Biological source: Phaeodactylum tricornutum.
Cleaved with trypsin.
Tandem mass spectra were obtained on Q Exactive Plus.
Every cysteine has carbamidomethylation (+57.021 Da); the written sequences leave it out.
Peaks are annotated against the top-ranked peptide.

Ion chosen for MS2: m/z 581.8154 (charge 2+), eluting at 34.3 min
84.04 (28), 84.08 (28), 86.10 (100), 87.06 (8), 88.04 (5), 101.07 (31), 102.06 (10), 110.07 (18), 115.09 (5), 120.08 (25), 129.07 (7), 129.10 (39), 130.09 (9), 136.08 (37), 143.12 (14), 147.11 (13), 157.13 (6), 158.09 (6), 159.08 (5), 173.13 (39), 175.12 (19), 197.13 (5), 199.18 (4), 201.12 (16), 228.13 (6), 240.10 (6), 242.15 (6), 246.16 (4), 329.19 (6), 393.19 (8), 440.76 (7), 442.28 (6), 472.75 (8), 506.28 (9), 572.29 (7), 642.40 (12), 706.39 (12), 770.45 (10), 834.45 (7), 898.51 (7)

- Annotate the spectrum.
  175.12: y1, 246.16: y2, 393.19: y3, 506.28: y4, 706.39: y6, 834.45: y7, 201.12: b2, 158.09: y1-NH3, 442.28: y4-CH4SO, 642.40: y6-CH4SO, 770.45: y7-CH4SO, 898.51: y8-CH4SO, 472.75: y8-H2O^2+, 173.13: a2, 242.15: int(LQ), 84.04: Imm-Q-NH3, 86.10: Imm-L/I, 101.07: Imm-Q

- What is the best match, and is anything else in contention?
  SLQQSLIM[+15.9949]AR - 0.99

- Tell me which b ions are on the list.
  b2.